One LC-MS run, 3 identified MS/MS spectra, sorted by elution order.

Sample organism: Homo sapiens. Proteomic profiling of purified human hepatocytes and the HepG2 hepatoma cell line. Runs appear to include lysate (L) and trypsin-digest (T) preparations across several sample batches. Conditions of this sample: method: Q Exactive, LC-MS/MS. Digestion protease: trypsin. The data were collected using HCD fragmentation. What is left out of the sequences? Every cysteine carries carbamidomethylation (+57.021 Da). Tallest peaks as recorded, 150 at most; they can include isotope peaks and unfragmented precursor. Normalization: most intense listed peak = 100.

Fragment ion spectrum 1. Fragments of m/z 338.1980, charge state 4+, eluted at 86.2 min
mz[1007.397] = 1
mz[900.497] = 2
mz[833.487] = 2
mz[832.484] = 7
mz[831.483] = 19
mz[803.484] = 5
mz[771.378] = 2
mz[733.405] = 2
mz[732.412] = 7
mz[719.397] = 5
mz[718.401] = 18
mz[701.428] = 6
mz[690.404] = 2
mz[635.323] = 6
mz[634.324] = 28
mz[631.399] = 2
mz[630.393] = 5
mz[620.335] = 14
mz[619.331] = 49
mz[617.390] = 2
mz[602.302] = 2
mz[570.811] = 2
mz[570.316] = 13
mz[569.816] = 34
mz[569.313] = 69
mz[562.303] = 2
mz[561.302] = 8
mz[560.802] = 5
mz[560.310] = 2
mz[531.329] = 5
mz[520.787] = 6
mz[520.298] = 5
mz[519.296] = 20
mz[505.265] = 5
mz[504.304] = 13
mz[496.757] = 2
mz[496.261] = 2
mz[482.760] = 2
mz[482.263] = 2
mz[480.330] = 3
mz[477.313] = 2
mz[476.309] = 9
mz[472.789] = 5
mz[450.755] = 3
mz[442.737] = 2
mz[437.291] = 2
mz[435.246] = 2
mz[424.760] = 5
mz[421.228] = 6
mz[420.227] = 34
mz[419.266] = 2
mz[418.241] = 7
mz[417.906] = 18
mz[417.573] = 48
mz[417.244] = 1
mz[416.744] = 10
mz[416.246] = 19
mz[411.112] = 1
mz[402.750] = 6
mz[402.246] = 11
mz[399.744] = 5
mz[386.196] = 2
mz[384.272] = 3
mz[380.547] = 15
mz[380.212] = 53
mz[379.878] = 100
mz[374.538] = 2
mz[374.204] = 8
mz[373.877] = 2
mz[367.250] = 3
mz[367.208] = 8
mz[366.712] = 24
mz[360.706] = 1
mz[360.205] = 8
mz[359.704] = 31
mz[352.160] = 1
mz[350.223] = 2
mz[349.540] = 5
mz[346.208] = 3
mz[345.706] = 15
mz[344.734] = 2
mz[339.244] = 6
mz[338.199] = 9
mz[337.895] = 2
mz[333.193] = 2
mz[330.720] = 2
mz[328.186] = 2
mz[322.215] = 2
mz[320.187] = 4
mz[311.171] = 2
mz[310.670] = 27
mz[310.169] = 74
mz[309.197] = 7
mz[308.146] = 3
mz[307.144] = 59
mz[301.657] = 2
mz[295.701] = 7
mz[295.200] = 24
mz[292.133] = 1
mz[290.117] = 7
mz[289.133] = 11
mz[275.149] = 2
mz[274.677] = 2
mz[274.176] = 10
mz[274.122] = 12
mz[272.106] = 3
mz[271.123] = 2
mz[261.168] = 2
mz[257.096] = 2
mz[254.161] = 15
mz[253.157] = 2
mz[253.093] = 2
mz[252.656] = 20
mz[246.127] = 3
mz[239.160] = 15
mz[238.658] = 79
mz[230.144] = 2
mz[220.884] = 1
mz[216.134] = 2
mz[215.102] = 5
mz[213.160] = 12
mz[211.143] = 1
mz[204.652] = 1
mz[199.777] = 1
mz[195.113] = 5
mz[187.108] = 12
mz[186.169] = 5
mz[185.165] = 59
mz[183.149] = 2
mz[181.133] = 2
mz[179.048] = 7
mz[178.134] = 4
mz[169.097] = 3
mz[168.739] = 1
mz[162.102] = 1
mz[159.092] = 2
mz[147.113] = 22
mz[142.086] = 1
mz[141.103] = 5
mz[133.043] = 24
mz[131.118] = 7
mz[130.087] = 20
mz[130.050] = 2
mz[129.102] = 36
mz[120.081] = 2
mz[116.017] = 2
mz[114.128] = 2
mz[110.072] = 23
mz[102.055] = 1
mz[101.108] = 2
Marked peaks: y1 +K 147.113 | y2 +C 307.144 | y3 +L 420.227 | y4 +V 519.296 | y5 +D 634.324 | y6 +H 771.378 | y6++ 386.196 | y7++ +I 442.737 | y8++ +R 520.787 | y9++ +P 569.313 | y9+++ 379.878 | y10+++ +L 417.573 | b2 +VL 213.160 | b7 831.483 | b7++ 416.246 | y1-H2O 129.102 | y1-NH3 130.087 | y2-H2O 289.133 | y2-NH3 290.117 | y9-H2O++ 560.310 | y9-NH3++ 560.802 | b6-NH3++ 350.223 | a2 185.165 | a7 803.484 | precursor++++ 338.199 | internal-LP-CO 183.149 | internal-DV-CO 187.108 | internal-LP 211.143 | internal-DV 215.102 | internal-LC-CO 246.127 | internal-HD 253.093 | internal-PR 254.161 | internal-LC 274.122 | internal-DVL 328.186 | internal-HDV 352.160 | internal-LPRI 480.330 | internal-PRIH 504.304 | internal-PRIHD 619.331 | internal-PRIHDV 718.401 | immonium K 101.108 | immonium H 110.072 | immonium C(cam) 133.043 | a2 13C 186.169 | y2 13C 308.146 | y9+++ 13C 380.212 | y9+++ 13C2 380.547 | b7++ 13C 416.744 | b7++ 13C2 417.244 | y10+++ 13C 417.906 | y10+++ 13C2 418.241 | y3 13C 421.228 | y4 13C 520.298 | y9++ 13C 569.816 | y9++ 13C2 570.316 | internal-PRIHD 13C 620.335 | y5 13C 635.323 | b7 13C 832.484 | b7 13C2 833.487
Peptide call: VLPRIHDVLCK
Conf.: almost certain, 99%
Could also be: -
Share of listed intensity explained: 63%
Protein's organism: Homo sapiens

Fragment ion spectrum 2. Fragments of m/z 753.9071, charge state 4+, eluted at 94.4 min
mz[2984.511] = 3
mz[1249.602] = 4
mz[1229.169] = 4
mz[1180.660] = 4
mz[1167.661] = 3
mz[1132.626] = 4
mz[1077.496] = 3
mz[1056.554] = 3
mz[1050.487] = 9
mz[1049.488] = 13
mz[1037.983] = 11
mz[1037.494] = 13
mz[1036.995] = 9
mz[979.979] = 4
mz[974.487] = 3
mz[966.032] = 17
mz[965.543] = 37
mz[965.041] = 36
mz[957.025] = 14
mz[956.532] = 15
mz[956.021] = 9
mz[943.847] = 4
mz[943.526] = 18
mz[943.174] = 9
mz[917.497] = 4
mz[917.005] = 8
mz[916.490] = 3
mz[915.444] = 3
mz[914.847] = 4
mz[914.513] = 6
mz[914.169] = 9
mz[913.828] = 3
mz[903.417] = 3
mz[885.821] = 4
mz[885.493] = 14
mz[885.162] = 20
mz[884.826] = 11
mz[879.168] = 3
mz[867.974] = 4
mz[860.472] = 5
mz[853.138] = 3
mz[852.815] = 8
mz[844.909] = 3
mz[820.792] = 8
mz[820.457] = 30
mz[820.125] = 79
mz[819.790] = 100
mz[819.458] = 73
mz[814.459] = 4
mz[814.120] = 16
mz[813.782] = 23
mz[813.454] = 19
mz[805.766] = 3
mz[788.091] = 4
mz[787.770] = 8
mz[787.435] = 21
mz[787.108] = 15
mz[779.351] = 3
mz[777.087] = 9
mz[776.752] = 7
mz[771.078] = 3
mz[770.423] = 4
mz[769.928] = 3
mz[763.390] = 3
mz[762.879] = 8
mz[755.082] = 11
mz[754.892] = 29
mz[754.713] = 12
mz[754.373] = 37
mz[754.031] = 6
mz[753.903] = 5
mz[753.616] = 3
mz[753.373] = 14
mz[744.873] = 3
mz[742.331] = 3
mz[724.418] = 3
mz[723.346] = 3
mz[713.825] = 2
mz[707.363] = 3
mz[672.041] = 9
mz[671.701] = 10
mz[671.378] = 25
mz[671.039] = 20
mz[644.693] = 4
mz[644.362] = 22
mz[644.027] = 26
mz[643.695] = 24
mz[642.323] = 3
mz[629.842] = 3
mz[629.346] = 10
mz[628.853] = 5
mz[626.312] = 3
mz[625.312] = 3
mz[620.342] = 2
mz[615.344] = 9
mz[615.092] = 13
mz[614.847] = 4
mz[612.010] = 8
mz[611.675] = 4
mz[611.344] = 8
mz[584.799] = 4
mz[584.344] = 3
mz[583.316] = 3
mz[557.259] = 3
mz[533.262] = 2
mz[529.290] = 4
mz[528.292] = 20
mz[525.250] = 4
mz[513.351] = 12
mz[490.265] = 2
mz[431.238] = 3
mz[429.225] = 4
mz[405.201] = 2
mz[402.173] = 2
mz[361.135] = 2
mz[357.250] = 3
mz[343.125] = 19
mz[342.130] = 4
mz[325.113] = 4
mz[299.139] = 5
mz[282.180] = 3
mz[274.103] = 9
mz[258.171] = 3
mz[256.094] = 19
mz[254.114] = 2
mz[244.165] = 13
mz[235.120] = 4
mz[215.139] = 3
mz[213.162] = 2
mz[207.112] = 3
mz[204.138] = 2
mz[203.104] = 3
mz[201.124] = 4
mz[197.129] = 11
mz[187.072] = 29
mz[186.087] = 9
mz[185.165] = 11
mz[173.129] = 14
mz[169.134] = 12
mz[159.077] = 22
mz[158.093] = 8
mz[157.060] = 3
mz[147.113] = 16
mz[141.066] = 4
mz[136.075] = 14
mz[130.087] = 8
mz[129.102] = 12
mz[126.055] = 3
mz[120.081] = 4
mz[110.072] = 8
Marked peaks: y1 +K 147.113 | y6 707.363 | y13++ 769.928 | y14++ +V 819.458 | y15++ +P 867.974 | y16+++ +P 611.344 | y17++ +P 965.041 | y17+++ 643.695 | y21+++ 787.108 | y24+++ +PVP 884.826 | y25+++ +S 913.828 | b2 +DA 187.072 | b3 +S 274.103 | b4 +S 361.135 | b6 +PV 557.259 | y1-H2O 129.102 | y1-NH3 130.087 | y5-H2O 533.262 | y17-H2O++ 956.021 | y17-NH3++ 956.532 | b3-H2O 256.094 | b4-H2O 343.125 | a2 159.077 | precursor++++ 753.903 | internal-PPPH 429.225 | internal-PPHV 431.238 | internal-PPPHV 528.292 | immonium H 110.072 | y16+++ 13C 611.675 | y16+++ 13C2 612.010 | y17+++ 13C 644.027 | y17+++ 13C2 644.362 | y17+++ 13C3 644.693 | y13++ 13C 770.423 | y21+++ 13C 787.435 | y21+++ 13C2 787.770 | y24+++ 13C 885.162 | y24+++ 13C2 885.493 | y24+++ 13C3 885.821 | y25+++ 13C 914.169 | y17-NH3++ 13C 957.025 | y17++ 13C 965.543
Peptide call: DASSPVPPPHVPPPVPPLRPRDRSSTEK
Conf.: highly likely, 90%
Could also be: -
Share of listed intensity explained: 38%
Protein's organism: Homo sapiens

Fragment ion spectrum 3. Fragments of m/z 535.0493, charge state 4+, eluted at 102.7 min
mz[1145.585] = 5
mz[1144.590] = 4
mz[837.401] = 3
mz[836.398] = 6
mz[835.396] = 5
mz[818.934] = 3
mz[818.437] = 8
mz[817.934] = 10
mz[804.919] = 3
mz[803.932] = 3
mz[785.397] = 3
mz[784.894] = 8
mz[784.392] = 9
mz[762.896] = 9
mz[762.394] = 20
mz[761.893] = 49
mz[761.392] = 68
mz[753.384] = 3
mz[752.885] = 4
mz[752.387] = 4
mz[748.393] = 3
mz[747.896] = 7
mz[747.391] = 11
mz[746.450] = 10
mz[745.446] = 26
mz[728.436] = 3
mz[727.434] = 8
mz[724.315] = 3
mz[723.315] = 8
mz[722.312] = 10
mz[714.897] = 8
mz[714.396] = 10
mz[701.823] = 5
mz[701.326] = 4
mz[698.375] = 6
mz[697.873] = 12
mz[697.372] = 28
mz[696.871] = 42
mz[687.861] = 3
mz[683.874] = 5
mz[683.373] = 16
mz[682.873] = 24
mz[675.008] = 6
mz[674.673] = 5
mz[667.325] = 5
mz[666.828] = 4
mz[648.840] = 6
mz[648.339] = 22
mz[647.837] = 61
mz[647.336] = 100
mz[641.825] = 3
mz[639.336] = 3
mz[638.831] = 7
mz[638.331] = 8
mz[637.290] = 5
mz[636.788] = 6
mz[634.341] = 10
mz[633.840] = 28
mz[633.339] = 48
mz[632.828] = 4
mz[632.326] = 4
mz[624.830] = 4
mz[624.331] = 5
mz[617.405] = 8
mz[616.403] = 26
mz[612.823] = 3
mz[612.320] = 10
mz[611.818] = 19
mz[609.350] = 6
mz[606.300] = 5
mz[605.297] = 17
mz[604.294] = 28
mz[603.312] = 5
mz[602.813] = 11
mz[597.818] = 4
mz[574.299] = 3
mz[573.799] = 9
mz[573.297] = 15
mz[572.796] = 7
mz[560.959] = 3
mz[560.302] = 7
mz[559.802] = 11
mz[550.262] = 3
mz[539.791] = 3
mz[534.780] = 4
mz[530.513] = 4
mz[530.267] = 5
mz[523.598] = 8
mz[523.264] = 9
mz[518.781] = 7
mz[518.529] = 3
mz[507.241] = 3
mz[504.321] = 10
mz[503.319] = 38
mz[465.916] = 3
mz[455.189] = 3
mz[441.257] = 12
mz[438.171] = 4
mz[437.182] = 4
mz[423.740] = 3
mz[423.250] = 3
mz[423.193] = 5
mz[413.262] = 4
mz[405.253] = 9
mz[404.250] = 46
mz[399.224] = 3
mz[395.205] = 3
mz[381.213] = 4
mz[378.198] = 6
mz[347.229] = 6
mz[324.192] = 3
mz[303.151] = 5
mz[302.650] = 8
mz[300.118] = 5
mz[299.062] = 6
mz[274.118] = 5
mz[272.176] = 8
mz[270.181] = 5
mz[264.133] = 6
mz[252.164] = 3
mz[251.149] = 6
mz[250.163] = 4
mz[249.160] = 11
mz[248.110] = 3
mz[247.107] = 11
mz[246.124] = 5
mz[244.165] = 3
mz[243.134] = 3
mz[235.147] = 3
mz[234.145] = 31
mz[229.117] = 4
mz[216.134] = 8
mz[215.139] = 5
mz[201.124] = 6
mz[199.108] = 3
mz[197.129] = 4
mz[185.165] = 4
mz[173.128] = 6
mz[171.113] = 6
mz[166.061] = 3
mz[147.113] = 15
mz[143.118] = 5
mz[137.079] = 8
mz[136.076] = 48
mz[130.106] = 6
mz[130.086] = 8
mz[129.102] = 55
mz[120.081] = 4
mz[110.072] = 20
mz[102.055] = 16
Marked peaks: y1 +K 147.113 | y2 +S 234.145 | y3 +L 347.229 | y4 +G 404.250 | y5 +V 503.319 | y5++ 252.164 | y6 +I 616.403 | y7 +E 745.446 | y14++ 714.396 | b4 441.257 | b6 +PA 609.350 | b10++ 539.791 | b12++ +GS 611.818 | b13++ +A 647.336 | b14++ +V 696.871 | b15++ +E 761.392 | b16++ +I 817.934 | y1-H2O 129.102 | y1-NH3 130.086 | y2-H2O 216.134 | y7-H2O 727.434 | b4-H2O 423.250 | b12-H2O++ 602.813 | b13-H2O++ 638.331 | b14-H2O++ 687.861 | b15-H2O++ 752.387 | a4 413.262 | internal-GI-CO 143.118 | internal-GI 171.113 | internal-LS-CO 173.128 | internal-TP 199.108 | internal-LS 201.124 | internal-EI-CO 215.139 | internal-VE 229.117 | internal-EI 243.134 | internal-IVG 270.181 | internal-EIVG 399.224 | immonium E 102.055 | y1-H2O 13C 130.106 | y2 13C 235.147 | y4 13C 405.253 | y5 13C 504.321 | b12-H2O++ 13C 603.312 | b12++ 13C 612.320 | b12++ 13C2 612.823 | y6 13C 617.405 | b13-H2O++ 13C 638.831 | b13-H2O++ 13C2 639.336 | b13++ 13C 647.837 | b13++ 13C2 648.339 | b13++ 13C3 648.840 | b14++ 13C 697.372 | b14++ 13C2 697.873 | b14++ 13C3 698.375 | y14++ 13C 714.897 | y7-H2O 13C 728.436 | y7 13C 746.450 | b15-H2O++ 13C 752.885 | b15-H2O++ 13C2 753.384 | b15++ 13C 761.893 | b15++ 13C2 762.394 | b15++ 13C3 762.896 | b16++ 13C 818.437 | b16++ 13C2 818.934
Peptide call: NRGIPATPRDGSAVEIVGLSK
Conf.: almost certain, 99%
Could also be: -
Share of listed intensity explained: 59%
Protein's organism: Homo sapiens